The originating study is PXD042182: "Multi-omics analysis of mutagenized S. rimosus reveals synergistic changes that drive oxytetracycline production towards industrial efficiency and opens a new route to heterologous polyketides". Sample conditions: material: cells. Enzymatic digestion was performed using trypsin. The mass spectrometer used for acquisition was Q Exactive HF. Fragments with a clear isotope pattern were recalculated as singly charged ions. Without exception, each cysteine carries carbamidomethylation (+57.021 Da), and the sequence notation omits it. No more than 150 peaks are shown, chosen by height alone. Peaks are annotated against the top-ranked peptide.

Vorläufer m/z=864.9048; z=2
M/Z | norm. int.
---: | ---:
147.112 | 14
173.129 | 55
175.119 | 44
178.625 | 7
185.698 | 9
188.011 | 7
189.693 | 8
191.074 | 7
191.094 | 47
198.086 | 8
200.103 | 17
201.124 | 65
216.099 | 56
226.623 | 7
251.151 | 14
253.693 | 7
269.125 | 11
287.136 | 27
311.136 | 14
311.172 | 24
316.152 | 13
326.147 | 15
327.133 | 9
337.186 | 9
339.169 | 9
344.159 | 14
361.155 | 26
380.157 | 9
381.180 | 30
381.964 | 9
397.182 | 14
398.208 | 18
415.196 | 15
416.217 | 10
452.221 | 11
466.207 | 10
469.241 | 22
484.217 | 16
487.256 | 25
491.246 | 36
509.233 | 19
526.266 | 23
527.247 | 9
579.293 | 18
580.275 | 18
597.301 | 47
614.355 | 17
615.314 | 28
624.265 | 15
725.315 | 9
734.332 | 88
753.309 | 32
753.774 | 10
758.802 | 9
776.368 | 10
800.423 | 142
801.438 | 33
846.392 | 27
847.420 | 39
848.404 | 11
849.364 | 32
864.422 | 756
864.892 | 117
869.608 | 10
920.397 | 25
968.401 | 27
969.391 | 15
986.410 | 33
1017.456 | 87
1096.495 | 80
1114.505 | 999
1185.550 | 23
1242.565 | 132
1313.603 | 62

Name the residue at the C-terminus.
Lysine, written K.

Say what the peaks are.
147.112 y(1), 491.246 y(4), 734.332 y(7), 849.364 y(8), 920.397 y(9), 1017.456 y(10), 509.233 y(10)^2, 1114.505 y(11), 1185.550 y(12), 1242.565 y(13), 1313.603 y(14), 201.124 b(2), 416.217 b(4), 487.256 b(5), 615.314 b(7), 1096.495 y(11)-18, 398.208 b(4)-18, 469.241 b(5)-18, 526.266 b(6)-18, 527.247 b(6)-17, 597.301 b(7)-18, 173.129 a(2), 198.086 SQ-18 internal, 200.103 QA internal, 216.099 SQ internal, 269.125 SQA-18 internal, 287.136 SQA internal, 337.186 APPA internal, 344.159 SQAG internal, 381.180 PPAD internal

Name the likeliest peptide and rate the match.
* SLSQAGAPPADGGEESQK, 0.99

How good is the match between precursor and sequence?
The mass error is -0.7 ppm, as the calculated m/z is 864.9054.

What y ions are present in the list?
y1, y4, y7, y8, y9, y10, y11, y12, y13 and y14.

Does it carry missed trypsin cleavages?
There are none.